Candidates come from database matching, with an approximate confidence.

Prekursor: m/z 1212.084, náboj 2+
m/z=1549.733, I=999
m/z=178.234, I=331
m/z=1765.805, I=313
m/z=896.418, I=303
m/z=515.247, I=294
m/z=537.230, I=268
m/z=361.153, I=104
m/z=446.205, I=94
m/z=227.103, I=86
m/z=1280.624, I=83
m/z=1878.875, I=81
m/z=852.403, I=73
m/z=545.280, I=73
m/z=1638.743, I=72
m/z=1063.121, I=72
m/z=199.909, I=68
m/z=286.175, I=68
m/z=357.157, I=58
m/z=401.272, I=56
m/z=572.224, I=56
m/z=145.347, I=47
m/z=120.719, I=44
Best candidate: VC[+57.0215]TLAITDPGDSDIITTLPEAQA + a sodium ion in place of a proton (+21.982 Da) (site open) [0.40]
Observed mass: 2422.153 Da
Assignments: 286.175 [int TLA] | 361.153 [b3] | 446.205 [int C[+57.0215]TLA] | 537.230 [y5] | 545.280 [b5] | 852.403 [y8] | 1280.624 [y12] | 1549.733 [y15] | 1765.805 [y17] | 1878.875 [y18]

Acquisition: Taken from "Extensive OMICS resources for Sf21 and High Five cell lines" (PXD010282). Species listed for the study: Spodoptera frugiperda and Trichoplusia ni. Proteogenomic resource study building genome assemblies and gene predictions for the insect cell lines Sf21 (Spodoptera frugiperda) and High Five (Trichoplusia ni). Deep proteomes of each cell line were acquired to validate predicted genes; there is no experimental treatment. Sample conditions: strain: High Five; material: cells; extract: tryptic peptides, high pH reversed-phase prefractionated; method: MaxQuant Andromeda peak list, HCD FTMS. Digestion was done with trypsin. Fragment peaks have been charge-reduced to 1+ wherever their charge could be determined.